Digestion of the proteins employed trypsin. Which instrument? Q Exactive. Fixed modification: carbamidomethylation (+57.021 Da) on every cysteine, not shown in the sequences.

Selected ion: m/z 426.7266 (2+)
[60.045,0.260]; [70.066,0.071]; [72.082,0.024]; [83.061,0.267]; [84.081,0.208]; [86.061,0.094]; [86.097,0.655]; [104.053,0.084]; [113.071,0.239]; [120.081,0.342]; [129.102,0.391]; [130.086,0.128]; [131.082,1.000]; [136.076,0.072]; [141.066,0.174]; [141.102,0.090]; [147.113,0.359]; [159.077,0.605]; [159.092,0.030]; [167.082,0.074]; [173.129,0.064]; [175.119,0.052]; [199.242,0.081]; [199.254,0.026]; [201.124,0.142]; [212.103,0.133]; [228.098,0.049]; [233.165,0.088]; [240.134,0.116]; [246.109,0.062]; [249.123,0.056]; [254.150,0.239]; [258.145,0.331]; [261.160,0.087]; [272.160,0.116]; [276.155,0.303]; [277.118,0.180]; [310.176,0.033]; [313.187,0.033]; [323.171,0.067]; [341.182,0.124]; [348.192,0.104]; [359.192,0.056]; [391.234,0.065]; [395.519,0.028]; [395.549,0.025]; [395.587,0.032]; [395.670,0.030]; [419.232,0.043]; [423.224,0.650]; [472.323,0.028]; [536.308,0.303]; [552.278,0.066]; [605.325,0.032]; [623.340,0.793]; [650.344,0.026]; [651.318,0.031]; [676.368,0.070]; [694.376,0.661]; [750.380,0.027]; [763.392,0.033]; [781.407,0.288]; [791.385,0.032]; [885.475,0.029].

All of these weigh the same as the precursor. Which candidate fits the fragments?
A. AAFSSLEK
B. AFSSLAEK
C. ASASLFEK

It is C, ASASLFEK. How many b and y ions match? 3 for A, 3 for B and 8 for C.

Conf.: near certain, 99%
Ion assignments: 131.082 a_2; 623.340 y_5; 694.376 y_6; 86.097 Imm-L/I; 423.224 y_3; 159.077 b_2; 129.102 y_1-H2O; 147.113 y_1; 120.081 Imm-F; 258.145 y_2-H2O; 276.155 y_2; 536.308 y_4; 781.407 y_7; 60.045 Imm-S; 254.150 int(ASL-H2O); 84.081 Imm-K-NH3; 277.118 int(FE); 141.066 b_2-H2O; 201.124 int(SL); 212.103 b_3-H2O; 130.086 y_1-NH3; 272.160 int(ASL); 348.192 int(SLF); 233.165 int(LF-CO); 261.160 int(LF); 676.368 y_6-H2O; 173.129 int(SL-CO); 246.109 int(SAS); 359.192 int(SASL); 249.123 int(FE-CO); 228.098 int(SAS-H2O); 419.232 int(ASLF); 763.392 y_7-H2O; 605.325 y_5-H2O